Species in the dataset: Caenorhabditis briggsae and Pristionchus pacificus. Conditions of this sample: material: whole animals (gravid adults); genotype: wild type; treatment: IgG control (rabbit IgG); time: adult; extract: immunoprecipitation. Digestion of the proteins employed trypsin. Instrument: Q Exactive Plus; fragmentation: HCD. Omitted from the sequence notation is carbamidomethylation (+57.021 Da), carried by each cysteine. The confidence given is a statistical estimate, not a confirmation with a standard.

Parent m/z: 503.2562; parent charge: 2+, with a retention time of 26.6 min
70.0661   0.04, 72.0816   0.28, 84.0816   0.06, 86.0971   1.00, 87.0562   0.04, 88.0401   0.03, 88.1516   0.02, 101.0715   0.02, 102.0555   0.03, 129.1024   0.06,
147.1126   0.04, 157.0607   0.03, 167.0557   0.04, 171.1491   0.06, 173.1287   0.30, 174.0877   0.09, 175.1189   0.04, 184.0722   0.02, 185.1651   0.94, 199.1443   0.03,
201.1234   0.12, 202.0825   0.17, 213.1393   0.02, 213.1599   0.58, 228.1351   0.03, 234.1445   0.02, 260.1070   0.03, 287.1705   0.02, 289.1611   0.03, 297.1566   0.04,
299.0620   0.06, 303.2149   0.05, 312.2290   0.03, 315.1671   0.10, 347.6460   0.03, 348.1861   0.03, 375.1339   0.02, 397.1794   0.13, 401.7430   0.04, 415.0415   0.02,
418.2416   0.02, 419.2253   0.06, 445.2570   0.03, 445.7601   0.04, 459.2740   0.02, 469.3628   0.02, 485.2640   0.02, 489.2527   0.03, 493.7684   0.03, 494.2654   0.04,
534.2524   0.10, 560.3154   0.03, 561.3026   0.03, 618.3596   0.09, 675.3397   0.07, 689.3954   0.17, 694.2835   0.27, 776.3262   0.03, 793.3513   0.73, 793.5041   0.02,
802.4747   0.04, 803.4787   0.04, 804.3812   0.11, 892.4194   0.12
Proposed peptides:
1) IVVCDANSK (prob. 99%)
Modified residues: only the fixed ones; Chemical formula: C41H72N12O15S; Intensity explained: 72%; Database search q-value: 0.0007; Observed mass: 1004.498 Da; Order taken from the database: none
Fragment ions:
- 147.11: y1+
- 234.14: y2+
- 348.19: y3+
- 419.23: y4+
- 534.25: y5+
- 694.28: y6+
- 347.65: y6++
- 793.35: y7+
- 397.18: y7++
- 892.42: y8+
- 213.16: b2+
- 312.23: b3+
- 129.10: y1-H2O+
- 776.33: y7-NH3+
- 185.17: a2+
- 171.15: internal VV-CO
- 174.09: internal NS-CO
- 184.07: internal NS-H2O
- 199.14: internal VV
- 202.08: internal NS
- 260.11: internal VC
- 375.13: internal VCD
- 72.08: imm V
- 84.08: imm K-NH3
- 86.10: imm L/I
- 87.06: imm N
- 88.04: imm D